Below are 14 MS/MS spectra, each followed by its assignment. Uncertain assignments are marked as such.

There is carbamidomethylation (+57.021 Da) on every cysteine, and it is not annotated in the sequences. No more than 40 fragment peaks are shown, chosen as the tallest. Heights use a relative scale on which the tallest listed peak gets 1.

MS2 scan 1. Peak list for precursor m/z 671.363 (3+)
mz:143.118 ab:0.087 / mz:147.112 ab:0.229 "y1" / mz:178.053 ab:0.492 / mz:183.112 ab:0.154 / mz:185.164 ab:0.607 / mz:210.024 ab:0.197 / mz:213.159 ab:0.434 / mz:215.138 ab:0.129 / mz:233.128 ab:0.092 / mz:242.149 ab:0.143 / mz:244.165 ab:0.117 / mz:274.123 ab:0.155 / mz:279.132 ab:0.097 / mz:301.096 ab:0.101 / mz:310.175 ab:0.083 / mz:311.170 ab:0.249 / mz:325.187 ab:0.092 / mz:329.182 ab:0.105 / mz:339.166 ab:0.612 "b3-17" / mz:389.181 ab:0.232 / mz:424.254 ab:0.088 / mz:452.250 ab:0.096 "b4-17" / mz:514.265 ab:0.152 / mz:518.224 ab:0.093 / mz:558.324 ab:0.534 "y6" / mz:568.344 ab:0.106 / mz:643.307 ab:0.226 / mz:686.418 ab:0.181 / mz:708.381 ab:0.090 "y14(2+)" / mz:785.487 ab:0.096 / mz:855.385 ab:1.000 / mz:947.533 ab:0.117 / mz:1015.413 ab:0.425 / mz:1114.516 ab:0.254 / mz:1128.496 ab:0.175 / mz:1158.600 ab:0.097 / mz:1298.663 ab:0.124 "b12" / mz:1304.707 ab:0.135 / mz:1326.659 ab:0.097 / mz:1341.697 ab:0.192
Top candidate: QVQLQQ(deam)SGSELVRPGASVK, probability 40%; else Q(deam)VQLQQSGSELVRPGASVK, probability 10%

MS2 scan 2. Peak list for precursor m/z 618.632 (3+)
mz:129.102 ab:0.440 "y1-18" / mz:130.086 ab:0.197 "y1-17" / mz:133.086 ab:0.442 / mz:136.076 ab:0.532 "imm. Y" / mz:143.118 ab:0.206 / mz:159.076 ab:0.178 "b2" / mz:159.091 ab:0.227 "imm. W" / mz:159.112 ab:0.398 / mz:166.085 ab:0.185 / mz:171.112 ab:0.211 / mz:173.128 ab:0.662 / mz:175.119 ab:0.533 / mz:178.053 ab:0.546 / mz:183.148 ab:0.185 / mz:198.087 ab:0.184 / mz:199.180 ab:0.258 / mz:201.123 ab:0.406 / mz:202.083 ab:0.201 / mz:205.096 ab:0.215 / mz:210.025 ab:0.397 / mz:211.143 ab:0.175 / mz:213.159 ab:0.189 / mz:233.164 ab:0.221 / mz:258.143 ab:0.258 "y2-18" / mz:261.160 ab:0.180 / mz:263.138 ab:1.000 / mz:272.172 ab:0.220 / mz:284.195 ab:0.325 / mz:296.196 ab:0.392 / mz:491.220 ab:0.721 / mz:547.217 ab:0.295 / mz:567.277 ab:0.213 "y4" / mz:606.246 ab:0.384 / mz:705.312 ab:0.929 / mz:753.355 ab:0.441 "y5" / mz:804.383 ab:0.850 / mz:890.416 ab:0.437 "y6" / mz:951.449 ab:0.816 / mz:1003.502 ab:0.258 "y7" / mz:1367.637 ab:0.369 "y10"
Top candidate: ASQSISNYLHWYQQ(deam)K, probability 50%; else ASQSISNYLHWYQ(deam)QK, probability 40%

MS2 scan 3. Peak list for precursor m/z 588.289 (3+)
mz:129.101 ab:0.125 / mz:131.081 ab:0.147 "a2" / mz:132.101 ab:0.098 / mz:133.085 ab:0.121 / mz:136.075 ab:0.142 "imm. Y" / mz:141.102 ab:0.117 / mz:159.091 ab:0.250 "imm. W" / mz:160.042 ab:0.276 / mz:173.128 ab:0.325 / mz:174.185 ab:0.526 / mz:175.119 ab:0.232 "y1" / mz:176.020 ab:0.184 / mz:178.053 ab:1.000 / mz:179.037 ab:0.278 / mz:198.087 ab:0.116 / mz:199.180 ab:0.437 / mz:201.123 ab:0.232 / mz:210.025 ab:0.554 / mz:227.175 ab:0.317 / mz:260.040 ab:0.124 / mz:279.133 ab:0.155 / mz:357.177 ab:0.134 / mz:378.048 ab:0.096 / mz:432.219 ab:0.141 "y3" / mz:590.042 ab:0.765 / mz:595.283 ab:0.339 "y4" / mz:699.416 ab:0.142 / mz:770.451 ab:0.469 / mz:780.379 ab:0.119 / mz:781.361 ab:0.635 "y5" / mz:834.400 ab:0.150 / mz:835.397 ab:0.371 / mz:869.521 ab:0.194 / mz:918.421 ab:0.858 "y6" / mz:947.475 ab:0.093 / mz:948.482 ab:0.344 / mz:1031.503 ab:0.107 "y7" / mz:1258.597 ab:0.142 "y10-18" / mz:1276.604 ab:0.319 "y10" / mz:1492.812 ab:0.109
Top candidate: ASQSIGTSIHWYQQ(deam)R, probability 60%; else ASQSIGTSIHWYQ(deam)QR, probability 40%

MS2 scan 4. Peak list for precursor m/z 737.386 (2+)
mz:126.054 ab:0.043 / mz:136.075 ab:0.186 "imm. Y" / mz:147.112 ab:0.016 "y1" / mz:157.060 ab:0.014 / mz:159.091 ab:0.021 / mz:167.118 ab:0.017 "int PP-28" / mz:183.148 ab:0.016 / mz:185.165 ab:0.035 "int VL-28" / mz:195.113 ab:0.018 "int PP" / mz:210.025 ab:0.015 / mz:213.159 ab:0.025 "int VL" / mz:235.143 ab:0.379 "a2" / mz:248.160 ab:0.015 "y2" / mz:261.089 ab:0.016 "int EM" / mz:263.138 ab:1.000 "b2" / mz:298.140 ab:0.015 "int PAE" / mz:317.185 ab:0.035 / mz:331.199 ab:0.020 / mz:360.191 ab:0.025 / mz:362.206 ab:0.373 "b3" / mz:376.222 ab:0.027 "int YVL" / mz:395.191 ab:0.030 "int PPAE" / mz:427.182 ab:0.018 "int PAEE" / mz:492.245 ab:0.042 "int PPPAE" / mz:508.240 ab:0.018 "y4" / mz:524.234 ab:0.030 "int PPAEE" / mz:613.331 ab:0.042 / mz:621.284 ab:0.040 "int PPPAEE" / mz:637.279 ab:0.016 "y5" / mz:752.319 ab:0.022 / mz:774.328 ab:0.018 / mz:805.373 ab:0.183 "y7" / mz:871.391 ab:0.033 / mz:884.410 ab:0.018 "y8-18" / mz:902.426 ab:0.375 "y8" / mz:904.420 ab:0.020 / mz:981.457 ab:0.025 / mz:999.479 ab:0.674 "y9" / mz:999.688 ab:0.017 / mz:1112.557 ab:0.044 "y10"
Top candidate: VYVLPPPAEEMTK, probability 99%
Cleavages seen: 9 of 12

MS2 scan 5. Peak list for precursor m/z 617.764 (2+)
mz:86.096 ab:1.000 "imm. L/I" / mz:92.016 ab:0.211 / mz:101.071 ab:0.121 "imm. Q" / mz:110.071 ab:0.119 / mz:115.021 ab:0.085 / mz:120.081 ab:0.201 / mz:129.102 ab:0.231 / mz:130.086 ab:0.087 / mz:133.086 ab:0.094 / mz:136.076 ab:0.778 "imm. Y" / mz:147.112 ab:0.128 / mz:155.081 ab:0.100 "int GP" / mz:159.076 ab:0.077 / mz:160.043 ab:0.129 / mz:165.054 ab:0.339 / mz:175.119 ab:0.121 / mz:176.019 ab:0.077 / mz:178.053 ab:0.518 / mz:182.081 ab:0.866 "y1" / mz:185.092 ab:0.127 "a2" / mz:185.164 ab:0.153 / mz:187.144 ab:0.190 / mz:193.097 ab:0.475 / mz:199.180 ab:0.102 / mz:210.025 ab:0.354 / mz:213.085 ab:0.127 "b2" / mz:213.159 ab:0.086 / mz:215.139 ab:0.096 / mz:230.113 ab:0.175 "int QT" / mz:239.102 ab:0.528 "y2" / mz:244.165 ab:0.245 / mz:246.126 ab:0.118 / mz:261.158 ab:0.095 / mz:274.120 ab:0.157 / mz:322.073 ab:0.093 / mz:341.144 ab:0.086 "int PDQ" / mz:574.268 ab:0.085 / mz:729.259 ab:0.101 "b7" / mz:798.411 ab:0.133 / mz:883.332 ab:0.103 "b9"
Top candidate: DPDQTDGPGLGY, probability 80%

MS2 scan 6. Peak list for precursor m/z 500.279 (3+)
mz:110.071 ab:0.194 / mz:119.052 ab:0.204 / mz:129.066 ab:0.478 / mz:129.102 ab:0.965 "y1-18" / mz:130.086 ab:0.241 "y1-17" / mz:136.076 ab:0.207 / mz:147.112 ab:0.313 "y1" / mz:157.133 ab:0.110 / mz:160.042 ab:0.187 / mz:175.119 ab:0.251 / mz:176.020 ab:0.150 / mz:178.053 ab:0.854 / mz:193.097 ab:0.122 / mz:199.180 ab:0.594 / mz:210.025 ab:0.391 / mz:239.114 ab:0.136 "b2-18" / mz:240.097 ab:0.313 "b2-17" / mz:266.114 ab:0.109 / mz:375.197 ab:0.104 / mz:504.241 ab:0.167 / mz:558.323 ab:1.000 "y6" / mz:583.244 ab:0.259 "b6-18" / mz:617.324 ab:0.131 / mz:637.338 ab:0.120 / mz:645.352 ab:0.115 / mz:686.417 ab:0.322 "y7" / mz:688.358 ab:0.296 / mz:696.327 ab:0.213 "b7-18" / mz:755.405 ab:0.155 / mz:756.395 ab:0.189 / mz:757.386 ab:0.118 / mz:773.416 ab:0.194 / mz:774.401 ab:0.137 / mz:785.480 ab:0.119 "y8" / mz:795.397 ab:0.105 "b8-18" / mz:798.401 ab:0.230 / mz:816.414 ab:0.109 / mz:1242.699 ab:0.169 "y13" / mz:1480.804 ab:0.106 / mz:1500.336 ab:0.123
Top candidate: QQSGAELVKPGASVK, probability 90%
Cleavages seen: 5 of 14

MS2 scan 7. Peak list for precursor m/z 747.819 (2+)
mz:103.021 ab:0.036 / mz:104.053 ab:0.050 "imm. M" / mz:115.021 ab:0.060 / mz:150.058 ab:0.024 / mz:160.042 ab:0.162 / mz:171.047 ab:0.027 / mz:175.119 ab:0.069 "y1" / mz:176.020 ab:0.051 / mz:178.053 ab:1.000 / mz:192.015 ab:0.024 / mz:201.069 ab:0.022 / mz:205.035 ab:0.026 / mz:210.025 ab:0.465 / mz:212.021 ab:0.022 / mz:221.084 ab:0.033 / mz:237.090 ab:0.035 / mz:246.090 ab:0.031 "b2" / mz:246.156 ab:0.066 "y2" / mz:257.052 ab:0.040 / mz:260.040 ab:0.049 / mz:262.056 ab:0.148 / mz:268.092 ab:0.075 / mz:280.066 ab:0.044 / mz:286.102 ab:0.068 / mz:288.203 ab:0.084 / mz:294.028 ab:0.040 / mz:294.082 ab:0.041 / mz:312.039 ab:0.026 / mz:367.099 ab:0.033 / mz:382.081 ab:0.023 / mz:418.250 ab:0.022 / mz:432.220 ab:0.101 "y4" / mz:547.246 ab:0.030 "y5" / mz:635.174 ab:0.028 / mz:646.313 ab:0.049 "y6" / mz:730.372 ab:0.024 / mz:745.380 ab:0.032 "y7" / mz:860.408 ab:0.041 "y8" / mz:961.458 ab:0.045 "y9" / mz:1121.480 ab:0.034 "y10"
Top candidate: MNQCTDVVDGEAR, probability 99%
Cleavages seen: 10 of 12

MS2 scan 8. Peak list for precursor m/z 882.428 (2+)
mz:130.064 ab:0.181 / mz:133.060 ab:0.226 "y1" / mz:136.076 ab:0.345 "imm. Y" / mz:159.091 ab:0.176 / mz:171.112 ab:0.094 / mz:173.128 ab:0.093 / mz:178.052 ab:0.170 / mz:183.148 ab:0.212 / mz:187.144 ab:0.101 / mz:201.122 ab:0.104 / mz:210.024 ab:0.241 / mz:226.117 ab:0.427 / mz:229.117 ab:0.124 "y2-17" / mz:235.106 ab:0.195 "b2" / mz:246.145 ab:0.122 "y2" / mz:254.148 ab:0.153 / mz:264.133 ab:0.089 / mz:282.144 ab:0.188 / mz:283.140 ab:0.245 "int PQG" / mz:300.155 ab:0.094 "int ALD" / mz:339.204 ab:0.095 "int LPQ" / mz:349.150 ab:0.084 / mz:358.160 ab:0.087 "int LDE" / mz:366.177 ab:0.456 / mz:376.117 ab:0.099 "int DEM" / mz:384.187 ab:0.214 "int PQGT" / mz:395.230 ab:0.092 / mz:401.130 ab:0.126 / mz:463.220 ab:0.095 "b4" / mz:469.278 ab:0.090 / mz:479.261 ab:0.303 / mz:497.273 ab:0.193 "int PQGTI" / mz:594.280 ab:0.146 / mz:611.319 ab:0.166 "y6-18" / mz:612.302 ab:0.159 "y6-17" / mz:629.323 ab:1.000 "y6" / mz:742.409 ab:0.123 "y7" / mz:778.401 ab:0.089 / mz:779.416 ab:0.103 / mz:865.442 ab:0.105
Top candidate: YALDEMPTTLPQGTIN, probability 85%
Cleavages seen: 6 of 15

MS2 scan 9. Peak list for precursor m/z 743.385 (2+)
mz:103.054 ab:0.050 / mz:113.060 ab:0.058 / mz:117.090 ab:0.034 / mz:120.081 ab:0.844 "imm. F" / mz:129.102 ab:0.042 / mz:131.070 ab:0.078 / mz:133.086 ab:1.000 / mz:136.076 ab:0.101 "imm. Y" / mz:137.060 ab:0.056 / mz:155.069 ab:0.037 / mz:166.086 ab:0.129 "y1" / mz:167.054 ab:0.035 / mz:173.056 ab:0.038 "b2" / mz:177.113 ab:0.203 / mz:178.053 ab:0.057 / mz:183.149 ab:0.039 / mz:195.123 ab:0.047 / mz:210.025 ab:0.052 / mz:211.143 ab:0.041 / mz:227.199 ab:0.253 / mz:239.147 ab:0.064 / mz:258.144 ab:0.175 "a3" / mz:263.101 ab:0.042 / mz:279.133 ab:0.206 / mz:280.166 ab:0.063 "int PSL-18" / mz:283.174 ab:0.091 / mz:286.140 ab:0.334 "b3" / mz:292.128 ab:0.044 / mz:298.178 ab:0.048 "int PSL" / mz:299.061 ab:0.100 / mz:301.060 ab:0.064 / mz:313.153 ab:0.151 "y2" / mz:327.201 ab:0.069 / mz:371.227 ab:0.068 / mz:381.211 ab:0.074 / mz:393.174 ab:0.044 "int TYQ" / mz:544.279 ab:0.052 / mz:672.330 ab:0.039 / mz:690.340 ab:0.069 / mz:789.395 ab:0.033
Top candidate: DGIVPSLTYQVFF, probability 40%

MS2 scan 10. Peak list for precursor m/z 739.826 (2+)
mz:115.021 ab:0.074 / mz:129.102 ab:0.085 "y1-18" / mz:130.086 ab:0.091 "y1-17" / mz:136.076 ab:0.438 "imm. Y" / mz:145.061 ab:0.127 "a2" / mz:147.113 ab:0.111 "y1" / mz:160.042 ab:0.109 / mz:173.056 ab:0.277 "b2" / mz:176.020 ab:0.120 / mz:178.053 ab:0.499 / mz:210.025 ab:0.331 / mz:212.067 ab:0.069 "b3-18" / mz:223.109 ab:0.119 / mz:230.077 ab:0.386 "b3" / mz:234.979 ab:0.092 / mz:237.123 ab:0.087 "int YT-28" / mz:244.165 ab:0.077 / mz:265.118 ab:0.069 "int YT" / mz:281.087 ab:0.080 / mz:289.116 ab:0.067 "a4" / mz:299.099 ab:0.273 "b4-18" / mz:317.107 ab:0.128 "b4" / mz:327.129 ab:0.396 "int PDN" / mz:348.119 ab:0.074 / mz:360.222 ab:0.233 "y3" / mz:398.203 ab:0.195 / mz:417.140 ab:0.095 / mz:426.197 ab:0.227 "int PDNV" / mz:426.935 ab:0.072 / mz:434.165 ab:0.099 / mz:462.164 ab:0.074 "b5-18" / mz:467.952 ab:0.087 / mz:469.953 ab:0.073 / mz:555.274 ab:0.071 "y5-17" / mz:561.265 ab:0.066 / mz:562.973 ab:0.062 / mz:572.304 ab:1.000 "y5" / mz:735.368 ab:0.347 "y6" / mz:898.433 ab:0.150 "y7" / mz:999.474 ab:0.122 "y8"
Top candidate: DGGSYTYYPDNVK, probability 99%
Cleavages seen: 9 of 12

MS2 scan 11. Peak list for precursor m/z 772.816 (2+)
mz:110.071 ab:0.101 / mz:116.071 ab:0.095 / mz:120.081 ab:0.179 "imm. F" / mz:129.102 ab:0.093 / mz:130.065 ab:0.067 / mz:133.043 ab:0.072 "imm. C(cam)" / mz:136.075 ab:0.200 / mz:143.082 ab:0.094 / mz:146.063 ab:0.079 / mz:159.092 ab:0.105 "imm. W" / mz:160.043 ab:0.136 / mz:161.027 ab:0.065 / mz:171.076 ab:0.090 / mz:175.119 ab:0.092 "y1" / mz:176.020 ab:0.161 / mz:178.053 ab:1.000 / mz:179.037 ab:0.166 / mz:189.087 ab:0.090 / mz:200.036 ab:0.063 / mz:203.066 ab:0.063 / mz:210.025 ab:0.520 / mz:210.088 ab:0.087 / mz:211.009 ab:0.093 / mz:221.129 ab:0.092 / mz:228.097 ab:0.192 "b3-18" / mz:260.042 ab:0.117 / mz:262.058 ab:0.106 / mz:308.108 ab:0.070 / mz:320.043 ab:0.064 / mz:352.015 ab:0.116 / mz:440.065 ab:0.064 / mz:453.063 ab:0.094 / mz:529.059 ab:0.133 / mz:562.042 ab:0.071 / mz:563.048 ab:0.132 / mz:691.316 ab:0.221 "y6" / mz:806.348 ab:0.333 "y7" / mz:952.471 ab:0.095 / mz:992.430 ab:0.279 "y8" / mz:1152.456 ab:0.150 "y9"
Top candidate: GSTFCWN(deam)GQEAMR, probability 90%
Cleavages seen: 5 of 12

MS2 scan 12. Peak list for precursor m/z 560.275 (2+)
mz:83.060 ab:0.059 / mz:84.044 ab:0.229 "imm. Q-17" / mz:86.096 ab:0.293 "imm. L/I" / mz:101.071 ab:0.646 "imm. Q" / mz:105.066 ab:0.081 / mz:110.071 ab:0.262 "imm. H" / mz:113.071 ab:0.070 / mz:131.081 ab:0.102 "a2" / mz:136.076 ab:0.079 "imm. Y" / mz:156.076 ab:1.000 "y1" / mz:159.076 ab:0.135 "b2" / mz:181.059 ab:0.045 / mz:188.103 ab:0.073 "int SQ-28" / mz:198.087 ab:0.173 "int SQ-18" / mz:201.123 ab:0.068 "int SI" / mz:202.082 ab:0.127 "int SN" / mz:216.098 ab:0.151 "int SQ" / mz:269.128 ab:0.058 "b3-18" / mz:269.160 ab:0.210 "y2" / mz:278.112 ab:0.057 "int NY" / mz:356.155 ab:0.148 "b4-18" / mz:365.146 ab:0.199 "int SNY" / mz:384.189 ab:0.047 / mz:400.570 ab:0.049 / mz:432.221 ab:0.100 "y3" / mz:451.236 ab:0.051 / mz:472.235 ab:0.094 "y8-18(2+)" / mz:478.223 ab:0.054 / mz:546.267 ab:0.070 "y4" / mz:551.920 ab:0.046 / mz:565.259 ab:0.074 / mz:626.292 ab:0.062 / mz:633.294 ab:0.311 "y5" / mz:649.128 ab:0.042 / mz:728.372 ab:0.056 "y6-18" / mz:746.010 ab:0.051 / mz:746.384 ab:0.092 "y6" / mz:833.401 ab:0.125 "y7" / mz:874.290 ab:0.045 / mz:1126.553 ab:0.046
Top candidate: ASQSISNYLH, probability 99%
Cleavages seen: 8 of 9

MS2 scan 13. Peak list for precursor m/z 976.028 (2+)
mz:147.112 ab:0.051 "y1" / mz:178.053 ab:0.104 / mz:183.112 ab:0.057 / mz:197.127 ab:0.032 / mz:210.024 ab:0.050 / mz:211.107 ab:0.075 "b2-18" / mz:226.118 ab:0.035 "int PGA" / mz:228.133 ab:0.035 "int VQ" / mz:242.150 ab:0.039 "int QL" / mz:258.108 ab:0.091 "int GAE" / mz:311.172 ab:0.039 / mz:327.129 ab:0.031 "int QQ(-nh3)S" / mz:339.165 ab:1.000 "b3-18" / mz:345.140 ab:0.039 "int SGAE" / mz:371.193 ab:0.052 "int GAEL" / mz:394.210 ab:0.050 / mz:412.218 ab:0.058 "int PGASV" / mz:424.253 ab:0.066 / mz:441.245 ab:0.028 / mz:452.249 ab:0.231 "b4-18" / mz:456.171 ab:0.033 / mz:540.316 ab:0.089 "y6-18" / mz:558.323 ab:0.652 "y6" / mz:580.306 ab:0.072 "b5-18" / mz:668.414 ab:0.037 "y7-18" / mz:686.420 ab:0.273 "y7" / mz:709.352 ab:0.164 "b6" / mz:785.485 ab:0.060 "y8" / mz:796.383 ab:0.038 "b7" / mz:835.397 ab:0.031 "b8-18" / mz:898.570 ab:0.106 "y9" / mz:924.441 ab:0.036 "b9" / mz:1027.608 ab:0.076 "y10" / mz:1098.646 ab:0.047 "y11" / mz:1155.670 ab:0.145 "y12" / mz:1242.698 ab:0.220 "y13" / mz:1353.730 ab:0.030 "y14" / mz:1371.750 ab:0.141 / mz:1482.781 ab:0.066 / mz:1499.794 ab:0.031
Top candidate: EVQLQQ(-nh3)SGAELVKPGASVK, probability 70%

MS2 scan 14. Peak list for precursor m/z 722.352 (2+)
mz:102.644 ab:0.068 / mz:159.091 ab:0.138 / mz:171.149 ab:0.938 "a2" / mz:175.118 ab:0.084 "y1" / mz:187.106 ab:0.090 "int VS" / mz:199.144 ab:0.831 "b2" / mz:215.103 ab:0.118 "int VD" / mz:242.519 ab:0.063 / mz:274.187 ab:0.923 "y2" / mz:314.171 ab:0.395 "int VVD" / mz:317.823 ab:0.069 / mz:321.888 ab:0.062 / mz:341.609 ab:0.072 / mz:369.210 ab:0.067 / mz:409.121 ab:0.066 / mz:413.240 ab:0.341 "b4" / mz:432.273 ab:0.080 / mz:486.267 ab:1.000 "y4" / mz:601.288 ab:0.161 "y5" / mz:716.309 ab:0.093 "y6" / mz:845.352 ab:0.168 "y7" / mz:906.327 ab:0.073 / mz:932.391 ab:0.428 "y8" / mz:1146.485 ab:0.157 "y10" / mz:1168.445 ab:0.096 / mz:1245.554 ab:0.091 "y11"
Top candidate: VVVDVSEDDPDVR, probability 99%
Cleavages seen: 10 of 12

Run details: The sample originates from Mus musculus. Digestion of the proteins employed trypsin. MS/MS acquired on Q Exactive HF. Fragment peaks have been charge-reduced to 1+ wherever their charge could be determined.